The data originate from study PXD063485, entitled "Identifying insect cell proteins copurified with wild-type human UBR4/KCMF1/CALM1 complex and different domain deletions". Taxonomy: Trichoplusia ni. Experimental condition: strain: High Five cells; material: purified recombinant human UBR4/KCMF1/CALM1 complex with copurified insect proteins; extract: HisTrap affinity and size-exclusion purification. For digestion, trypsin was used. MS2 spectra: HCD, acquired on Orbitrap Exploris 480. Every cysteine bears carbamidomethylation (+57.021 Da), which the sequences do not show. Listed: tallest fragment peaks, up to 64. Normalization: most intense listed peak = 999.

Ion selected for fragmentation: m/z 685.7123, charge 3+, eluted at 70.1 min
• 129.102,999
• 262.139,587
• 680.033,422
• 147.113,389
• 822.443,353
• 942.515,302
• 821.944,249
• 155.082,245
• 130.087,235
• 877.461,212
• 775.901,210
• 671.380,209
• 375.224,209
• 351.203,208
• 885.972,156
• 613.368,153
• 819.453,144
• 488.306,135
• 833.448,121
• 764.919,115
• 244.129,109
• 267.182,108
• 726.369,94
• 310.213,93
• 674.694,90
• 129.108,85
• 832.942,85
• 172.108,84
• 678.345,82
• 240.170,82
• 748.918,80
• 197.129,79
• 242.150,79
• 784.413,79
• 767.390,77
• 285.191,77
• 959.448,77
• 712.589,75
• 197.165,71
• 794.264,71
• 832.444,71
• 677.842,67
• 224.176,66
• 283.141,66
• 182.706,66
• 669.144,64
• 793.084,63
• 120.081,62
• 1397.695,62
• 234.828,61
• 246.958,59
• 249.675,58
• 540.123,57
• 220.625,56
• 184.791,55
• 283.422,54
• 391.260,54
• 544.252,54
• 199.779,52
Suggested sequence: (carb)-KLQNSTDASRNLPVLIDK
Chance of being right: 85%
Alternatives: none close
Modifications: carbamylation on the N-terminus | Chemical formula: C87H151N27O30 | Share of listed intensity explained: 70% | Protein: LOW QUALITY PROTEIN: baculoviral IAP repeat-containing protein 6-like (LOC113492500, A0A7E5VBV7) | Protein positions: 1768-1785 | Species: Trichoplusia ni | Stretches of unproven order: S5-D7, A8-V14
Annotation:
ion	m/z
y1-18	129.102
y2	262.139
precursor-17^3+	680.033
y1	147.113
y15^2+ isotope	822.443
y17^2+	942.515
y15^2+	821.944
y1-17	130.087
y16-17^2+	877.461
b14-17^2+	775.901
y3	375.224
y16^2+	885.972
y11^2+	613.368
y4	488.306
b15-17^2+ 2nd isotope	833.448
y14^2+	764.919
y2-18	244.129
b2-18	267.182
b13-17^2+	726.369
internal-LPV	310.213
b15-17^2+ isotope	832.942
b1	172.108
b12-17^2+ isotope	678.345
internal-PV	197.129
internal-LQ	242.150
b14^2+	784.413
b2	285.191
b15-17^2+	832.444
b12-17^2+	677.842